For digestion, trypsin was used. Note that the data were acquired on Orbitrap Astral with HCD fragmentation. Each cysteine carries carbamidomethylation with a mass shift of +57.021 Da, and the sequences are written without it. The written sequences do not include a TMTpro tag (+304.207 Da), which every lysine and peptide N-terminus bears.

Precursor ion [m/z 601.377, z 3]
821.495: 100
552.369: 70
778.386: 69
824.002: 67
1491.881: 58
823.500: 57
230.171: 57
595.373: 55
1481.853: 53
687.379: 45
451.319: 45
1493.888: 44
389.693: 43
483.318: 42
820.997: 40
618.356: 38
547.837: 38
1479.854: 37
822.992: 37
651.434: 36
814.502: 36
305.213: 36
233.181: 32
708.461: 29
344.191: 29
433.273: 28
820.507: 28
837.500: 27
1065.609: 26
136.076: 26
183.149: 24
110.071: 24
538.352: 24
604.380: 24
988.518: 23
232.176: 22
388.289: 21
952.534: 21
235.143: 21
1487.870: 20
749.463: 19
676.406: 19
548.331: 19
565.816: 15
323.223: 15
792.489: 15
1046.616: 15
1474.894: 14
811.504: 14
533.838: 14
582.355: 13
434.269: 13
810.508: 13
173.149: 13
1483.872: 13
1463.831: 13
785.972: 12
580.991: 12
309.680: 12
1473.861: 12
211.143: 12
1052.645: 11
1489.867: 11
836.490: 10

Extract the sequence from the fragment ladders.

Precursor: m/z 601.377; charge: 3+; neutral mass: 1801.109 Da.

From the C-terminus, the y series, with water plus one proton (19.018) as its origin:
y1 451.319: +432.301 = K(+304.21)
y2 538.352: +87.033 = S
y3 595.373: +57.021 = G
y4 708.461: +113.088 = L/I
y5 837.500: +129.039 = E
y6 952.534: +115.034 = D
y7 1065.609: +113.075 = L/I
Intact peptide (MH+) less the final y ion: 736.51 = K(+304.21) with the terminal +304.21

Peptide: KLDELGSK | calculated mass: 1801.113 Da. The ladders do not distinguish L from I.

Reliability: confident
Annotated peaks: 305.21 -> cleaved tag, 451.32 -> y1, 483.32 -> b3(2+), 538.35 -> y2, 547.84 -> b4(2+), 595.37 -> y3, 604.38 -> b5(2+), 676.41 -> b7(2+), 708.46 -> y4, 837.50 -> y5, 952.53 -> y6, 1065.61 -> y7
Likely also present: QANCPLYVTK, 3+, precursor 601.34. Ions: 552.37 -> y2, 618.36 -> b3, 651.43 -> y3, 778.39 -> b4, 814.50 -> y4, 988.52 -> b6